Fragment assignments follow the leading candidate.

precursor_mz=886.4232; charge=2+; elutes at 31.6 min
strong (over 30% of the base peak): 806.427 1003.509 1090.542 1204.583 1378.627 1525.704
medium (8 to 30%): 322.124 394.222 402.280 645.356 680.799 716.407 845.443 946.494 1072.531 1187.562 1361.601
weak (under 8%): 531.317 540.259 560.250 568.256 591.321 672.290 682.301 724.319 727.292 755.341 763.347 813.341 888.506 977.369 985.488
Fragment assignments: {"531.32": "y5", "645.36": "y6", "716.41": "y7", "845.44": "y8", "946.49": "y9", "1003.51": "y10", "1090.54": "y11", "1204.58": "y12", "1378.63": "y13", "1525.70": "y14", "763.35": "y14++", "568.26": "b4", "682.30": "b5", "985.49": "y10-H2O", "1072.53": "y11-H2O", "1187.56": "y12-NH3", "1361.60": "y13-NH3", "680.80": "y13-H2O++", "322.12": "int(FC[Propionamide])"}
Likeliest peptide: VFFC[Propionamide]NSGTEANEAAIK (highly likely, 90%)
Calculated monoisotopic mass: 1770.8247 Da | Precursor mass error: +4.0 ppm | Explained intensity: 82% | Cleavages seen: 10 of 15 | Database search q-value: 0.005

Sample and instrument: The analysed material came from Arabidopsis thaliana. Recorded for this sample: strain: Col-0; time: 2.5 weeks growth; medium: soil, 16 hour photoperiod. Enzymatic digestion was performed using trypsin. MS used: Q Exactive.